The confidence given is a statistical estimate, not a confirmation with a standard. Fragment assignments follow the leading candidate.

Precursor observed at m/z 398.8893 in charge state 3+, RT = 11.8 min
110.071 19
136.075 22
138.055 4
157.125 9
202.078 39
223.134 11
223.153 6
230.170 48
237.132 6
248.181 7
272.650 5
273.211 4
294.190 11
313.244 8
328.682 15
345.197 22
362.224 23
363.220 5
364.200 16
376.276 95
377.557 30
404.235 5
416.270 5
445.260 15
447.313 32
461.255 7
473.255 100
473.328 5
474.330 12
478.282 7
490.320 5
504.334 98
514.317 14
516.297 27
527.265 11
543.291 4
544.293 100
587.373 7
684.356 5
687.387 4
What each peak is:
ion	m/z
whole tag	230.170
b1	345.197
y1	376.276
p-64^3+	377.557
a2	445.260
y2	447.313
b2	473.255
y3	504.334
a3	516.297
b3-17	527.265
b3	544.293
y4-64	587.373
b5-64	684.356
Top candidate: [+229.1629]-DQAM[+15.9949]GAK[+229.1629]
Est. probability: 0.99
PTMs: a TMT 6/10/11-plex tag on the N-terminus, oxidation on M4 and a TMT 6/10/11-plex tag on K7
Error: -1.6 ppm
Bonds covered: 6 of 6
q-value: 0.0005
Observed mass: 1193.646 Da

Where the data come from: The specimen is from Chryseobacterium sp. P567. Conditions of this sample: strain: WX1; material: cells; time: 24 h; medium: doxycycline degradation medium. The proteins were cleaved with trypsin. The peptide ions were fragmented by HCD; the mass spectrometer was Orbitrap Exploris 480.